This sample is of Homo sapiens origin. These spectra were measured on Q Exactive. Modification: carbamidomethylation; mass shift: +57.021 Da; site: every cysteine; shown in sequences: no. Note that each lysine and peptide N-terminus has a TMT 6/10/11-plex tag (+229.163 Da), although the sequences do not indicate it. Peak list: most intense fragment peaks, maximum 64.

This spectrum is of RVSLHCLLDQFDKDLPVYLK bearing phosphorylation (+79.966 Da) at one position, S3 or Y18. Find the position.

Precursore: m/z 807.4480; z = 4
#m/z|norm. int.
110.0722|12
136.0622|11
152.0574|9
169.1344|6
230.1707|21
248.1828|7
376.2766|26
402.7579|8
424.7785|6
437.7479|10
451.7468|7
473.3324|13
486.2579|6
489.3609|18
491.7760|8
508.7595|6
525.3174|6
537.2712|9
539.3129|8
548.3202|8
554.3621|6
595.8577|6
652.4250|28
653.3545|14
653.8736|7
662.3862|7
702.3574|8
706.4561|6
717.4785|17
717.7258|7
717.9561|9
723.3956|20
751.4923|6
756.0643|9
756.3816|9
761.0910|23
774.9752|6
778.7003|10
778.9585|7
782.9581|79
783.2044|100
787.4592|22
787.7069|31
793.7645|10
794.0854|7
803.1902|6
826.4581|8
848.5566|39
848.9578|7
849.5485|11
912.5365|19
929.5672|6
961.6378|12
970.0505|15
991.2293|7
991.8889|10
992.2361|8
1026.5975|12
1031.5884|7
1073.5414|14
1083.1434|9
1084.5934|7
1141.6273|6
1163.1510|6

S3 bears the modification, and the peptide is RVS[Phospho]LHCLLDQFDKDLPVYLK. Agreement with y3 at 652.4250, y5 at 848.5566 and y11++ at 912.5365 is found for S3 but not for Y18.

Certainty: 99%
Fragment matches: 110.07 imm. H, 230.17 tag ion, 376.28 y1, 402.76 b5-H3PO4++, 424.78 y5++, 451.75 b5++, 489.36 y2, 539.31 b7-H3PO4++, 554.36 b3-H3PO4, 595.86 b8-H3PO4++, 652.43 y3, 702.36 b9++, 717.48 y8++, 717.73 b13+++, 751.49 y4, 756.06 b14+++, 774.98 y9++, 782.96 prec-H3PO4++++, 783.20 prec-H3PO4++++ 13C, 793.76 b15+++, 794.09 b15+++ 13C, 803.19 prec-NH3++++, 848.56 y5, 849.55 y5 13C, 912.54 y11++, 961.64 y6, 970.05 y12++, 1026.60 y13++, 1083.14 y14++, 1084.59 b14-H3PO4++, 1163.15 y15++